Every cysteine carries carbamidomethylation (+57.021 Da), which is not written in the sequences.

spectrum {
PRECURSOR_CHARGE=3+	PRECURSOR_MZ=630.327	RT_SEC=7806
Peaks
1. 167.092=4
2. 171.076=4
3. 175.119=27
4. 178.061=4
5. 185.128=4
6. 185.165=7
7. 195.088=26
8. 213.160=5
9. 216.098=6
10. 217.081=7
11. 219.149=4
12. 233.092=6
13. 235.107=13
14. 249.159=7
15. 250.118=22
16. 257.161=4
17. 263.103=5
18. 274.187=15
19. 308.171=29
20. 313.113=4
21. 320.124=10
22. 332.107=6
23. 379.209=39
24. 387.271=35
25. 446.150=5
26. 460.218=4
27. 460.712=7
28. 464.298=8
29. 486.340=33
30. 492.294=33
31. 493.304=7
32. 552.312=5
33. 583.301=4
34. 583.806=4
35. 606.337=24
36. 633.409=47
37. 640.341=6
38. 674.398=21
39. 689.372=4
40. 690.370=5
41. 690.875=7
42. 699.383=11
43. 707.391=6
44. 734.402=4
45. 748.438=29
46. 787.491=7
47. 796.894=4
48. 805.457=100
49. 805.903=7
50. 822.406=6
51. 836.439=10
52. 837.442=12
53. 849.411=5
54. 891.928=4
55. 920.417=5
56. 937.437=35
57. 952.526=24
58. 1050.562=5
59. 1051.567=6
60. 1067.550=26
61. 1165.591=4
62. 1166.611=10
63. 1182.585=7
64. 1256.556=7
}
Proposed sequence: GHIAINTDDFGDFVIVR
Posterior probability: 90%
Other contenders: none
Modified residues: none; Bonds covered: 15 of 16; Protein match: Glutamate--tRNA ligase (gltX, O67271); Location: 163-179; Taxon: Aquifex aeolicus; Neutral mass: 1887.959 Da
Fragment matches: 167.092 is a2, 175.119 is y1, 185.128 is int IA, 185.165 is int VI-CO, 195.088 is b2, 213.160 is int VI, 216.098 is int NT, 217.081 is int TD, 235.107 is int DF-CO, 257.161 is y2-NH3, 263.103 is int DF, 274.187 is y2, 308.171 is b3, 320.124 is int DFG, 332.107 is int TDD, 379.209 is b4, 387.271 is y3, 446.150 is int NTDD, 460.218 is b9-H2O 2+, 460.712 is b9-NH3 2+, 464.298 is a5, 486.340 is y4, 492.294 is b5, 606.337 is b6, 633.409 is y5, 689.372 is b7-H2O, 748.438 is y6, 805.457 is y7, 822.406 is b8, 849.411 is b16-NH3 2+, 920.417 is b9-NH3, 937.437 is b9, 952.526 is y8, 1067.550 is y9, 1182.585 is y10, 1256.556 is b12

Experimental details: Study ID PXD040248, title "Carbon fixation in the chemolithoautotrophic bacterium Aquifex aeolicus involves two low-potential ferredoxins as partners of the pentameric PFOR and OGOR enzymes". Sample from Aquifex aeolicus. Sample details: strain: VF5; material: cells; medium: SME mineral medium with thiosulfate under H2/CO2; time: late exponential phase; extract: total protein extract (5% SDS), S-Trap digestion. Digestion enzyme: trypsin. Run on Q Exactive, fragmented with HCD.